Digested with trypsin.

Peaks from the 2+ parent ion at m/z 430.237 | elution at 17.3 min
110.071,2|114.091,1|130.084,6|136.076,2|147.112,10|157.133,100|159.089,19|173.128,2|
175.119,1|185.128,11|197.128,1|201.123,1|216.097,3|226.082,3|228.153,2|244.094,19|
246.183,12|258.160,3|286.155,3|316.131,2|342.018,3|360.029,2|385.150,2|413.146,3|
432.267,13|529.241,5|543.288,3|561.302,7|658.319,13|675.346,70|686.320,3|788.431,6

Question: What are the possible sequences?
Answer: AINEWVK
ID confidence: high, 99%
Lower-ranked matches: nothing close

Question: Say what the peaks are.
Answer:
m/z 157.133: a2
m/z 675.346: y5
m/z 159.089: imm W
m/z 244.094: internal-NE
m/z 658.319: y5-NH3
m/z 246.183: y2
m/z 185.128: b2
m/z 147.112: y1
m/z 561.302: y4
m/z 788.431: y6
m/z 529.241: internal-NEWV
m/z 216.097: internal-NE-CO
m/z 258.160: internal-WV-CO
m/z 543.288: y4-H2O
m/z 286.155: internal-WV
m/z 226.082: internal-NE-H2O
m/z 316.131: internal-EW

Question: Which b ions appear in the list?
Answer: b2.

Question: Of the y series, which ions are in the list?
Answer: y1, y2, y4, y5 and y6.

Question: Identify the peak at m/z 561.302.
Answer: m/z 561.302: y4, the last 4 residues (EWVK), charge 1+.